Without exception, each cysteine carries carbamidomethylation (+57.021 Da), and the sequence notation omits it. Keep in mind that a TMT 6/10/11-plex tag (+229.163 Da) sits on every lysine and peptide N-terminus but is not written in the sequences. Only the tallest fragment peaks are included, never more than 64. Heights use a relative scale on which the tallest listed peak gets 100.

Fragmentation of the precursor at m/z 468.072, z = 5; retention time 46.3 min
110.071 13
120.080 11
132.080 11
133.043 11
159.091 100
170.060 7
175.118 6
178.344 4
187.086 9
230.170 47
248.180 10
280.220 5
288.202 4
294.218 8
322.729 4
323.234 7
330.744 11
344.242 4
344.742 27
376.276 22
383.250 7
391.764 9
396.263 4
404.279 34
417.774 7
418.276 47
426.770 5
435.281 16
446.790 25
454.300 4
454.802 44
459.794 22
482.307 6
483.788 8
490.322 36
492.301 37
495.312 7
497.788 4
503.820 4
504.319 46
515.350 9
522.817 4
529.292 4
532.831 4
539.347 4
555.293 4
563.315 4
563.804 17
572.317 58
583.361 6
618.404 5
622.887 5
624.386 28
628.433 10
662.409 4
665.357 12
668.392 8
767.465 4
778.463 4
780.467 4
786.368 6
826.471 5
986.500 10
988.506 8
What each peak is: 376.276 y(1)+ +K | 323.234 y(3)++ +LR | 391.764 y(4)++ +H | 435.281 y(5)++ +S | 492.301 y(6)++ +N | 572.317 y(7)++ +C | 665.357 y(8)++ +W | 294.218 b(1)++ +K | 344.742 b(2)++ +T | 418.276 b(3)++ +F | 504.319 b(5)++ +TA | 515.350 y(2)-NH3+ | 628.433 y(3)-NH3+ | 383.250 y(4)-NH3++ | 426.770 y(5)-NH3++ | 483.788 y(6)-NH3++ | 563.315 y(7)-H2O++ | 563.804 y(7)-NH3++ | 459.794 b(4)-H2O++ | 495.312 b(5)-H2O++ | 110.071 immonium H | 120.080 immonium F | 133.043 immonium C(cam) | 159.091 immonium W | 230.170 tag ion
First choice: KTFTAWCNSHLRK
Probability correct: 99%
Next best: none found
Monoisotopic mass: 2335.3192 Da | Order taken from the database: T4-A5, L11-R12

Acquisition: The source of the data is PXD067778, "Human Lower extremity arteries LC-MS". The biological material was derived from Homo sapiens. Experimental condition: material: lower extremity artery. Proteolytic enzyme: trypsin. Acquisition: HCD on TripleTOF 5600.